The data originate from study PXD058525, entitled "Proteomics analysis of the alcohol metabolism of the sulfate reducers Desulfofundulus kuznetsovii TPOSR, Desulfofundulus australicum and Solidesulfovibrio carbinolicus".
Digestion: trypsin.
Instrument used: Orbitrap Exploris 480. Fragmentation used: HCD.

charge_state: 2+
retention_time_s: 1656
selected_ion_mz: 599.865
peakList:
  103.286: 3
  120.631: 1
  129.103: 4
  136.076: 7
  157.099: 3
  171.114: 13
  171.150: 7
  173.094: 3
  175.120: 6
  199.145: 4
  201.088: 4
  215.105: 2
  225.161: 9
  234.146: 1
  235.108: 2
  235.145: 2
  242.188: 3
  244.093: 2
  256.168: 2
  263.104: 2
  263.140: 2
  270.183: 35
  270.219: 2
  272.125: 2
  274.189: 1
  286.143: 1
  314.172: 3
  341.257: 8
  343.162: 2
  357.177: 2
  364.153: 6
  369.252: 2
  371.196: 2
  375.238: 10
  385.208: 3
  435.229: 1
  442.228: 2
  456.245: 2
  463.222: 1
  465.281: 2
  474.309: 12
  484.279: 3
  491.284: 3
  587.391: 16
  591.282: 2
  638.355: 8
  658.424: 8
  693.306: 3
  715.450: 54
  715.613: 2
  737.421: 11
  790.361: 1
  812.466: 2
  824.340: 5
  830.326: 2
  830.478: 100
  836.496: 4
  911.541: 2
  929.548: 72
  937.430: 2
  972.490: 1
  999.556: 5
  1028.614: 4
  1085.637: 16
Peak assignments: [(175.120, "y1 +R"), (274.189, "y2 +V"), (375.238, "y3 +T"), (474.309, "y4 +V"), (587.391, "y5 +L"), (658.424, "y6 +A"), (715.450, "y7 +G"), (830.478, "y8 +D"), (929.548, "y9 +V"), (465.281, "y9^2"), (1028.614, "y10 +V"), (1085.637, "y11 +G"), (171.114, "b2 +LG"), (270.183, "b3 +V"), (369.252, "b4 +V"), (484.279, "b5 +D"), (812.466, "y8-18"), (911.541, "y9-18"), (242.188, "a3"), (341.257, "a4"), (129.103, "int GV-28"), (157.099, "int GV"), (171.150, "int VV-28"), (199.145, "int VV"), (215.105, "int VD"), (244.093, "int DGA"), (256.168, "int GVV"), (272.125, "int VDG"), (314.172, "int VVD"), (343.162, "int VDGA"), (357.177, "int DGAL"), (371.196, "int GVVD")]
Possible sequences:
* LGVVDGALVTVR	0.99
Calculated mass: 1197.7081 Da
Explained intensity: 79%
Bond coverage: 11 of 11
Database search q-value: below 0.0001
Neutral mass: 1197.715 Da
Probably co-isolated: AEYVVFGSISK (2+, m/z 600.32): b2 201.088, y2 234.146, b3 364.153, b4 463.222, y5 491.284, y6 638.355, y7 737.421, y8 836.496, y9 999.556